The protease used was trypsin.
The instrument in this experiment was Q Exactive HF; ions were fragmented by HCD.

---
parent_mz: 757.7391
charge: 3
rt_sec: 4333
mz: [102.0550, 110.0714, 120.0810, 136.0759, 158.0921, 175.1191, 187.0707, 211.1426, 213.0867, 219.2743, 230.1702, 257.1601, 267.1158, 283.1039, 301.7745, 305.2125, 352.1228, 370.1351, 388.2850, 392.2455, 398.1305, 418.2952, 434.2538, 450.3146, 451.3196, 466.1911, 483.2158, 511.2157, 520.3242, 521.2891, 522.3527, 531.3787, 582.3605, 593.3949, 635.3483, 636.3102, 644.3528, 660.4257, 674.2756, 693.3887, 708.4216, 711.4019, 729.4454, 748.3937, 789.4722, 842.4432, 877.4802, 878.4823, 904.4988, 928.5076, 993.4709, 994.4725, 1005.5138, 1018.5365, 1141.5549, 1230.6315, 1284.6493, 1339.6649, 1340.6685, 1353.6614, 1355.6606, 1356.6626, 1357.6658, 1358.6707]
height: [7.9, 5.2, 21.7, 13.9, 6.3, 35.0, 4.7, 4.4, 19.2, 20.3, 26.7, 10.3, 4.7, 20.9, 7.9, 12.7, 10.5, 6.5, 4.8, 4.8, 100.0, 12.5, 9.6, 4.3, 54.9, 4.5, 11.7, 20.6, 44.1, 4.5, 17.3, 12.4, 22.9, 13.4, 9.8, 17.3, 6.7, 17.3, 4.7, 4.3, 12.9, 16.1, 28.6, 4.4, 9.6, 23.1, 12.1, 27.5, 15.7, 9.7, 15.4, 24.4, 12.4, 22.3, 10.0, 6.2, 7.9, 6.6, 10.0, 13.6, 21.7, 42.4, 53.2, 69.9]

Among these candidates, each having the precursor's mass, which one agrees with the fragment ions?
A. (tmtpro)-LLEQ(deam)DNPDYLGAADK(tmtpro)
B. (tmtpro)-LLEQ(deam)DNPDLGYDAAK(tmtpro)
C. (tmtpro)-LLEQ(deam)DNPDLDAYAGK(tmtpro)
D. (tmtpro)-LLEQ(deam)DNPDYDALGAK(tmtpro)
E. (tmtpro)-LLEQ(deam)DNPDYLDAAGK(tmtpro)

Answer: B ((tmtpro)-LLEQ(deam)DNPDLGYDAAK(tmtpro)). Matched b and y ions stand at 10 for A, 13 for B, 10 for C, 10 for D and 9 for E.

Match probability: 98%
Marked peaks: Imm-E 102.0550; Imm-Y 136.0759; intact tag 305.2125; b1 418.2952; y1 451.3196; y7 2+ 521.2891; y2 522.3527; b2 531.3787; y3 593.3949; b3 660.4257; y4 708.4216; b4 789.4722; b5 904.4988; y6 928.5076; b6 1018.5365; b8 1230.6315